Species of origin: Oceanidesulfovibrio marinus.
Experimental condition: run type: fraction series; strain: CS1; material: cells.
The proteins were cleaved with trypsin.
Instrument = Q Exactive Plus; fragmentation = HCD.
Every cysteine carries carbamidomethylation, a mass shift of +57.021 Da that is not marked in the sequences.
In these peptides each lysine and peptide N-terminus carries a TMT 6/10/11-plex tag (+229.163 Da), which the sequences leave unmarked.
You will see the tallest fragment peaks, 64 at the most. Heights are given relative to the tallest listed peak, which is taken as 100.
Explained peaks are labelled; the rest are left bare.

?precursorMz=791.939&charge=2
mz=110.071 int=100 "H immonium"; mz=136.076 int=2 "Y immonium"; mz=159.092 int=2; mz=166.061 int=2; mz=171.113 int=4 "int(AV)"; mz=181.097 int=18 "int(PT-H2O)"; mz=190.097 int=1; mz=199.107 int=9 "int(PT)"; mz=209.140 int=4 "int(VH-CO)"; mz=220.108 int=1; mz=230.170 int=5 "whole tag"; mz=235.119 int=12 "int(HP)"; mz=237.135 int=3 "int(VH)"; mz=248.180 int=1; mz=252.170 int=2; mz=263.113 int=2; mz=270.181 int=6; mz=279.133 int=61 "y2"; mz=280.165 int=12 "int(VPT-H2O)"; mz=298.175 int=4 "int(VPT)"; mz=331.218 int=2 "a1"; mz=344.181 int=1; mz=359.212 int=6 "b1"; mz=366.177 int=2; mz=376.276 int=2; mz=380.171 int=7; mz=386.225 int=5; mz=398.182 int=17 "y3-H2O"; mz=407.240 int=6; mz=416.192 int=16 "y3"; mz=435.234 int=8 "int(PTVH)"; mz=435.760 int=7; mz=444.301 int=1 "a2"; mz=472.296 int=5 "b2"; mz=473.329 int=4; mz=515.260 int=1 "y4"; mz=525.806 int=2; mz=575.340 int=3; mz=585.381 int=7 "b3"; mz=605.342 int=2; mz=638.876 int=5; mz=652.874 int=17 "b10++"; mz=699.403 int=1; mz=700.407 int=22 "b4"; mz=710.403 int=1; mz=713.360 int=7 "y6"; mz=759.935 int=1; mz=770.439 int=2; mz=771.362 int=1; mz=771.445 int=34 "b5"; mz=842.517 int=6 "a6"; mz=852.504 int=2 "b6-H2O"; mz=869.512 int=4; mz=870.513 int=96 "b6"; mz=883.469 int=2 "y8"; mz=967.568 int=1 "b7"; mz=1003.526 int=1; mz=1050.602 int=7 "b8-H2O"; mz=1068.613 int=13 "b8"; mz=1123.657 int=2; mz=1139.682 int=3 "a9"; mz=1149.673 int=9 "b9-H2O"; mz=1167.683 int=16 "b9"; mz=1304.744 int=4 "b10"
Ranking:
1. ELLDAVPTVHPY (confident)
Modified residues: only the fixed ones | Molecular formula: C71[13C]4H116N15[15N]O21 | Calculated mass: 1581.8605 Da | Backbone bonds with an ion: 10 of 11 | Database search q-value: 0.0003 | Order not fixed by the main ion series: P11-Y12